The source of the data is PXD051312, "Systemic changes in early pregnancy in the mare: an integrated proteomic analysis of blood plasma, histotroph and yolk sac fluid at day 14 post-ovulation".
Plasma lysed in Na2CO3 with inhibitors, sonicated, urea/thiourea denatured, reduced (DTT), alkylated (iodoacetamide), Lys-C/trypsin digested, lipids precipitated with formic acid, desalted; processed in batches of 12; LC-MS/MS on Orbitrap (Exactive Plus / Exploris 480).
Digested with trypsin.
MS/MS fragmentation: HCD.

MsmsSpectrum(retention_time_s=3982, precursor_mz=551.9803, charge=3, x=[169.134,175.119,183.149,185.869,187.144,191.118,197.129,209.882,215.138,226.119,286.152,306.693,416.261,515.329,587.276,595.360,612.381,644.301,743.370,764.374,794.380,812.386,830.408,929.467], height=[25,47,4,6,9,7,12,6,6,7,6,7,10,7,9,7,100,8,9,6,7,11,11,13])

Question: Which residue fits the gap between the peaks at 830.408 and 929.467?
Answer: The match is valine (V): gap 99.059, residue mass 99.068.

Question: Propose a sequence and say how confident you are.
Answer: KGQSADGVSVIPVLQR
Assignment confidence: 0.99
Next best: none found

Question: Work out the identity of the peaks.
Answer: 169.134: internal PV-CO, 175.119: y1, 197.129: internal PV, 286.152: y2-NH3, 306.693: y5++, 416.261: y3, 515.329: y4, 587.276: b6, 595.360: y5-NH3, 612.381: y5, 644.301: b7, 743.370: b8, 812.386: b9-H2O, 830.408: b9, 929.467: b10

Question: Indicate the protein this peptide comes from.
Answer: ADP-sugar pyrophosphatase (NUDT5, A0A9L0R751), residues 118 to 133.

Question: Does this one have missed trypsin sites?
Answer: The missed-cleavage count is 1, with no cut after K1.

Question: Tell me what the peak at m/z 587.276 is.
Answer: Peak m/z 587.276 -> b6: the first 6 residues (KGQSAD), charge 1+.